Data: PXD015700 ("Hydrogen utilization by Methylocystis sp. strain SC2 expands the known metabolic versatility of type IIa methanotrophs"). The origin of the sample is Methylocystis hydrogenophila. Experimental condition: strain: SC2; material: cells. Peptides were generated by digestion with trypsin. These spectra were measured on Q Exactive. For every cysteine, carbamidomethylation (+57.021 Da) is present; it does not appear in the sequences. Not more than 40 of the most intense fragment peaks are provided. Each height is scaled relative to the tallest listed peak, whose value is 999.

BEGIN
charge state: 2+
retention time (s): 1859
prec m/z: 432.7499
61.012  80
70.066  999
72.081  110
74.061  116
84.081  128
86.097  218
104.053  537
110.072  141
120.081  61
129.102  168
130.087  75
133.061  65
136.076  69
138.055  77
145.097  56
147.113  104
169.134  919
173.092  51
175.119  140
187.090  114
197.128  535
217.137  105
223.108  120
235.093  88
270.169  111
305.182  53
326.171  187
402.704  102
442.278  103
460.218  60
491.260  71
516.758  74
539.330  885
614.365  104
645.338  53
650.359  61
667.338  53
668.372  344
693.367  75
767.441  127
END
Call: PVEPPAVR
Estimated confidence: 0.99
Lower-ranked matches: none
Chemical formula: C39H65N11O11 | Precursor error: -1.4 ppm | Matched intensity: 60% | Cleavages seen: 5 of 7 | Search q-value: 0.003 | Source protein: TonB-dependent receptor (EHO51_01055, A0A3G8M1A0) | Location: 776-783 | Measured neutral mass: 863.485 Da | Order not fixed by the main ion series: P5-V7
Ion assignments: {"70.066": "imm(P)", "72.081": "imm(V)", "169.134": "a2", "175.119": "y1", "197.128": "b2", "270.169": "y5²⁺", "326.171": "b3", "442.278": "y4", "539.330": "y5", "650.359": "y6-H2O", "668.372": "y6", "767.441": "y7"}